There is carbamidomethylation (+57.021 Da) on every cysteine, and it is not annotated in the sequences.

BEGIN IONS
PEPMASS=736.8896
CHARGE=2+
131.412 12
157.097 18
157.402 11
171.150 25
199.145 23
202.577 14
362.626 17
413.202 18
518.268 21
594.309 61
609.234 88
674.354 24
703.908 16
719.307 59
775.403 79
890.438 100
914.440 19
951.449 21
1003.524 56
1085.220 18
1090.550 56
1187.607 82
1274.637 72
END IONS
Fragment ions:
518.27  y4
674.35  y6 +GV
775.40  y7 +T
890.44  y8 +D
1003.52  y9 +L
1090.55  y10 +S
1187.61  y11 +P
594.31  y11²⁺
1274.64  y12 +S
199.15  b2 +VV
171.15  a2
157.10  internal-GV
413.20  internal-PSLD
Match: VVSPSLDTGVNQTR
Probability: 0.99
Molecular formula: C61H105N19O23 | Monoisotopic mass: 1471.7631 Da | Mass error: +1.1 ppm | Bonds covered: 8 of 13 | Source protein: Thyroid receptor-interacting protein 11-like isoform X1 (LOC113505488, A0A7E5WV30) | Position in protein: 1488-1501 | Species: Trichoplusia ni | Order not shown by the fragments: G9-V10, N11-R14

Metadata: The study's record names Spodoptera frugiperda and Trichoplusia ni. The sample: strain: High Five; material: cells; extract: tryptic peptides, high pH reversed-phase prefractionated; method: MaxQuant Andromeda peak list, HCD FTMS. Protein digestion was performed with trypsin. Fragments with a clear isotope pattern were recalculated as singly charged ions.